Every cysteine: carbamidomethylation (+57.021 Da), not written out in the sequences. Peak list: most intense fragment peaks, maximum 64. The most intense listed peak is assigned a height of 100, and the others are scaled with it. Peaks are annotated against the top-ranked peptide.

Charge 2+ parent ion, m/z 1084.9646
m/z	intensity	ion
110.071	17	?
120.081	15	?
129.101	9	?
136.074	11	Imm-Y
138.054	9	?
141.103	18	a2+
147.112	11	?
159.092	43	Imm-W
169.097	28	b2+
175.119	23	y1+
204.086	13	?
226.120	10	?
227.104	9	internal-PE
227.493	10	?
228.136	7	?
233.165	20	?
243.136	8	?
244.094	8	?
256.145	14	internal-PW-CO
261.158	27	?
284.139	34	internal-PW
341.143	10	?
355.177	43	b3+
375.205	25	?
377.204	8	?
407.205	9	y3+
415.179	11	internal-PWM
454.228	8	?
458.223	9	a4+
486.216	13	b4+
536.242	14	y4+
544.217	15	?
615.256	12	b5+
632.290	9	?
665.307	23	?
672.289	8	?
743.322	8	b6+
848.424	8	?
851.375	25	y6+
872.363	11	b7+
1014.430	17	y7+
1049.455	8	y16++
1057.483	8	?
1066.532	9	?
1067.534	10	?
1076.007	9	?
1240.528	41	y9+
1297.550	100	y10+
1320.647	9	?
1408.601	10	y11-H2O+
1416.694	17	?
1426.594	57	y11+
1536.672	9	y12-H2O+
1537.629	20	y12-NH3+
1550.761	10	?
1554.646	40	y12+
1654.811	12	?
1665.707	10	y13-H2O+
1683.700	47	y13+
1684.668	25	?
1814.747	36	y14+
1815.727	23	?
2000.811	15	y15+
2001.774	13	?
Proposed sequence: APWMEQEGPEYWEEMTR (probable, 90%)
Chemical formula: C96H133N23O31S2 | Calculated mass: 2167.8979 Da | Error: +7.7 ppm | Share of listed intensity explained: 64% | Cleavages seen: 13 of 16 | Measured neutral mass: 2167.915 Da | Residues the ladder does not order: P9-E10, W12-E13, M15-T16

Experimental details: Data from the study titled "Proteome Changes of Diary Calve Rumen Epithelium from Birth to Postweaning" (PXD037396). The sample under study is from Bos taurus. Recorded for this sample: strain: Holstein; material: rumen epithelium. Proteins were proteolysed with trypsin. Which instrument and fragmentation? Q Exactive HF and HCD.